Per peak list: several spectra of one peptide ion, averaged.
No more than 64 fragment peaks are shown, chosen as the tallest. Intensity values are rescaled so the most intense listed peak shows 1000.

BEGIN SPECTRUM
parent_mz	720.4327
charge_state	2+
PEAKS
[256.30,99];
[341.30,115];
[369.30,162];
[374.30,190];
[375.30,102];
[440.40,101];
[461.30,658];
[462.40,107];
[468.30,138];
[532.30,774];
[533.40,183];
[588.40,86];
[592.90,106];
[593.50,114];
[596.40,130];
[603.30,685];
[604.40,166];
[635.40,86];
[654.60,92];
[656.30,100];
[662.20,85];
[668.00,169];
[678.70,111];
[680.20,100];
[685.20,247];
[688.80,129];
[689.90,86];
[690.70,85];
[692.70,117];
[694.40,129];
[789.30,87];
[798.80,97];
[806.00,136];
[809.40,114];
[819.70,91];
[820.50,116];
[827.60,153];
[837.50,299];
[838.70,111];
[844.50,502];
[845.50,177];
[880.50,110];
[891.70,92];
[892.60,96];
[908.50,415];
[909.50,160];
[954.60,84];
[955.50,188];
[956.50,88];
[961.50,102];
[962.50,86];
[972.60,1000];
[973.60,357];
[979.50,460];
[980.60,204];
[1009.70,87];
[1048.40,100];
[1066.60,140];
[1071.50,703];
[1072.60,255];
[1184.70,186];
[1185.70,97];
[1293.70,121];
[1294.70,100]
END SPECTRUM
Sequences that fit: {"VGVIVQQLAASNLK": "99%"}
Modified residues: none; Chemical formula: C64H114N18O19; Explained intensity: 75%; From protein: Putative aldehyde dehydrogenase-like protein C922.07c (SPAC922.07c, Q9URW9); Residues: 245-258; Residues the ladder does not order: V1-V3, Q7-L8, N12-L13
Ions assigned: b3 256.30, a4 341.30, b4 369.30, y3 374.30, a5 440.40, y4 461.30, y4 iso1 462.40, b5 468.30, y5 532.30, y5 iso1 533.40, y11++ 592.90, b6 596.40, y6 603.30, y6 iso1 604.40, b8-NH3 820.50, b8 837.50, y8 844.50, y8 iso1 845.50, a9 880.50, b9 908.50, b9 iso1 909.50, y9-NH3 955.50, y9-NH3 iso1 956.50, b10-H2O 961.50, y9 972.60, y9 iso1 973.60, b10 979.50, b10 iso1 980.60, b11 1066.60, y10 1071.50, y10 iso1 1072.60, y11 1184.70, y11 iso1 1185.70, b13 1293.70, b13 iso1 1294.70

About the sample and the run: organism=Schizosaccharomyces pombe. Fragmentation: CID. Fragment m/z values are accurate only to about 0.5.